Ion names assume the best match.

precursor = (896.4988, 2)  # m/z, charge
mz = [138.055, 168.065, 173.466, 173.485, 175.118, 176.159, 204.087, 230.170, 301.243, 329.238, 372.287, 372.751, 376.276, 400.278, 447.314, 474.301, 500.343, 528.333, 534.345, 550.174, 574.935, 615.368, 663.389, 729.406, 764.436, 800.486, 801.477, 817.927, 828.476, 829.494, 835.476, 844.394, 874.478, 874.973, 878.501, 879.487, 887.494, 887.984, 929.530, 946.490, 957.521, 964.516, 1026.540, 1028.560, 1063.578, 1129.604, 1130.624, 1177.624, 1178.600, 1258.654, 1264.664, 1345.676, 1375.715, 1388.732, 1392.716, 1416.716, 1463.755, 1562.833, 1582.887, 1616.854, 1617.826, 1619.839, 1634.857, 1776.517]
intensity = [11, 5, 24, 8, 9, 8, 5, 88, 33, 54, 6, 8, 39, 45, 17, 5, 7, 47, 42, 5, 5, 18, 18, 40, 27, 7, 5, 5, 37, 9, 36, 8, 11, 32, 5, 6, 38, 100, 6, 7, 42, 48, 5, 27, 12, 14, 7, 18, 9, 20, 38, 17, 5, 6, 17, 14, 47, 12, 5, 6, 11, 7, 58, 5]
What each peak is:
| m/z | ion |
|---|---|
| 376.276 | y1 +K(+229.16) |
| 447.314 | y2 +A |
| 534.345 | y3 +S |
| 663.389 | y4 +E |
| 764.436 | y5 +T |
| 835.476 | y6 +A |
| 964.516 | y7 +E |
| 1063.578 | y8 +V |
| 1177.624 | y9 +N |
| 1264.664 | y10 +S |
| 1392.716 | y11 +Q |
| 1463.755 | y12 +A |
| 329.238 | b1 +(+229.16)-V |
| 400.278 | b2 +A |
| 528.333 | b3 +Q |
| 615.368 | b4 +S |
| 729.406 | b5 +N |
| 828.476 | b6 +V |
| 957.521 | b7 +E |
| 1028.560 | b8 +A |
| 1129.604 | b9 +T |
| 1258.654 | b10 +E |
| 1345.676 | b11 +S |
| 1416.716 | b12 +A |
| 301.243 | a1 |
| 500.343 | a3 |
| 800.486 | a6 |
| 929.530 | a7 |
| 887.494 | p-H2O^2 |
| 887.984 | p-NH3^2 |
| 230.170 | whole tag |
Sequences that fit:
  (+229.16)-VAQSNVEATESAK(+229.16) (prob. 0.99)
Modified residues: a TMT 6/10/11-plex tag on the N-terminus and a TMT 6/10/11-plex tag on K13
Formula: C70[13C]8H132N18[15N]2O27
Calculated monoisotopic mass: 1790.9780 Da
Error: +2.8 ppm
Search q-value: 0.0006
From protein: Uncharacterized protein (CHLRE_03g150900v5, A0A2K3DVQ5)
Protein positions: 30-42
Species: Chlamydomonas reinhardtii

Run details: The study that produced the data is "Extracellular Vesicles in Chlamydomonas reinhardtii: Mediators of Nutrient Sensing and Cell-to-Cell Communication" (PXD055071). The specimen is from Chlamydomonas reinhardtii. Protease: trypsin. Recorded with HCD fragmentation (instrument: Orbitrap Fusion).